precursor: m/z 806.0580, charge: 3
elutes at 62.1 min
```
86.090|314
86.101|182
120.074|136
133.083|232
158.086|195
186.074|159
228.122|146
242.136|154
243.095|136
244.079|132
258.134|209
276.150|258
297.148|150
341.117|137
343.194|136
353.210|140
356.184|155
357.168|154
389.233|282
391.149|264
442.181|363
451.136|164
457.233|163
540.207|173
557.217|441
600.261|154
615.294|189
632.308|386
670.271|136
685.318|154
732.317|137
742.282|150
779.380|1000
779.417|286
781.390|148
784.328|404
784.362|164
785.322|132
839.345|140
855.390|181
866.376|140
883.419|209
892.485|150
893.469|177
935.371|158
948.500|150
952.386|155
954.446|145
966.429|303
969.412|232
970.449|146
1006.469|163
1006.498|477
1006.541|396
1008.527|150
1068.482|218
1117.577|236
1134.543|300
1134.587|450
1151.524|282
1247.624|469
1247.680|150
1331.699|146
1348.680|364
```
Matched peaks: 276.150 (y2+ +EK) | 389.233 (y3+ +I) | 632.308 (y5+ +NE) | 779.380 (y6+ +F) | 892.485 (y7+ +I) | 1006.498 (y8+ +N) | 1134.587 (y9+ +Q) | 1247.680 (y10+ +L) | 1348.680 (y11+ +T) | 781.390 (y13++ +NV) | 742.282 (b7+) | 855.390 (b8+ +L) | 969.412 (b9+ +N) | 1068.482 (b10+ +V) | 615.294 (y5-NH3+) | 1331.699 (y11-NH3+) | 952.386 (b9-NH3+) | 1151.524 (b11-H2O+) | 343.194 (int TLQ) | 457.233 (int TLQN) | 557.217 (int PTNED)
Suggested sequence: NAPTNEDLNVTLQNIFNEIEK (90%)
Error: -16.4 ppm
Intensity explained: 41%
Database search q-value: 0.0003
Measured neutral mass: 2415.152 Da
Residues the ladder does not order: N1-D7, N17-E18, E20-K21

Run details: Experimental condition: organism: Helicobacter pylori. Protease used: trypsin.